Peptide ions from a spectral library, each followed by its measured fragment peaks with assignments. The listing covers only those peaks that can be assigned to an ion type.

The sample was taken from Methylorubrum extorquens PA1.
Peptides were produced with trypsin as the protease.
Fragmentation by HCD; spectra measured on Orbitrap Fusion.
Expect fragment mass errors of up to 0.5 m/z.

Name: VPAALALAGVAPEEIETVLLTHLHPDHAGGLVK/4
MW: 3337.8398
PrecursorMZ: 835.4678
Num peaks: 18
240.2 14 a3
636.5 15 b7
681.4 18 y7
764.5 25 b9
765.5 10 b9 isotope
796.7 33 y8
802.9 100 y22^3+
826.4 27 y23^3+
863.7 11 b10
893.5 18 y9
904.8 41 y17^2+
934.7 29 b11
969.0 21 y18^2+
1025.8 15 y19^2+
1090.2 26 y20^2+
1154.7 11 y21^2+
1203.3 51 y22^2+
1238.8 15 y23^2+
Confidence: 99%

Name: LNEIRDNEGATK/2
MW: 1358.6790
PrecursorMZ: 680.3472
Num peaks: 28
129.2 26 y1-18
147.2 22 y1
230.2 12 y2-18
248.2 46 y2
319.2 5 y3
376.2 24 y4
502.5 17 y9^2+
521.3 7 b9^2+
567.0 13 y10^2+
619.4 16 y6
623.9 11 y11^2+
626.3 10 b5
671.7 100 precursor-18^2+
734.5 7 y7
741.5 20 b6
855.5 7 b7
873.5 9 y8-17
984.6 25 b8
985.5 8 b8 isotope
1003.6 7 y9
1041.6 13 b9
1112.6 40 b10
1113.6 19 b10 isotope
1132.6 7 y10
1185.6 7 a11
1195.7 5 b11-18
1213.6 24 b11
1214.6 10 b11 isotope
Confidence: 99%

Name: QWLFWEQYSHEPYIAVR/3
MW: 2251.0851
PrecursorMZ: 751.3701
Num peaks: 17
120.2 37 F immonium
136.1 25 Y immonium
159.1 23 W immonium
175.1 21 y1
297.1 34 b2-18
345.2 24 y3
411.2 27 b3-17
428.3 26 b3
617.6 44 y10^2+
718.4 100 y6
737.5 32 y12-18^2+
759.0 33 b11-18^2+
839.6 75 y13^2+
847.5 24 y7
913.3 52 y14^2+
969.8 71 y15^2+
984.5 19 y8
Confidence: 99%

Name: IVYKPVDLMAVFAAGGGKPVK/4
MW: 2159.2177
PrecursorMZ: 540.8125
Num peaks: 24
120.2 27 F immonium
129.1 100 y1-18
136.2 15 Y immonium
147.1 17 y1
185.2 93 a2
213.1 31 b2
343.2 29 y3
344.5 13 y11^3+
357.2 24 y8^2+
392.7 27 y9^2+
466.6 76 y10^2+
551.3 46 y12^2+
585.3 27 y6
616.8 16 y13^2+
642.5 57 y7
713.4 49 y8
714.6 18 y8 isotope
784.5 42 y9
785.5 18 y9 isotope
815.5 14 b7
829.3 97 y17^2+
928.7 24 b8
931.7 51 y10
1030.8 15 y11
Confidence: 99%

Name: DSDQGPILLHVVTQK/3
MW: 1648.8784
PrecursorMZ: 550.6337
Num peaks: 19
147.1 15 y1
175.1 73 a2
185.1 30 b2-18
203.0 35 b2
290.2 11 a3
300.1 24 b3-18
356.3 18 y6^2+
376.2 25 y3
413.1 15 y7^2+
469.5 25 y8^2+
475.3 27 y4
525.8 19 y9^2+
574.4 58 y5
602.9 100 y11^2+
711.4 42 y6
712.6 12 y6 isotope
724.4 31 y13^2+
824.7 30 y7
937.6 39 y8
Confidence: 99%

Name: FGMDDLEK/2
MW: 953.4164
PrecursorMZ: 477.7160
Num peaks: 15
129.2 11 y1-18
147.2 11 y1
177.1 26 a2
205.1 32 b2
276.2 17 y2
389.3 14 y3
468.8 6 precursor-18^2+
504.3 22 y4
619.4 36 y5
620.4 6 y5 isotope
661.3 13 b6-18
750.4 51 y6
751.5 13 y6 isotope
807.5 100 y7
808.5 26 y7 isotope
Confidence: 99%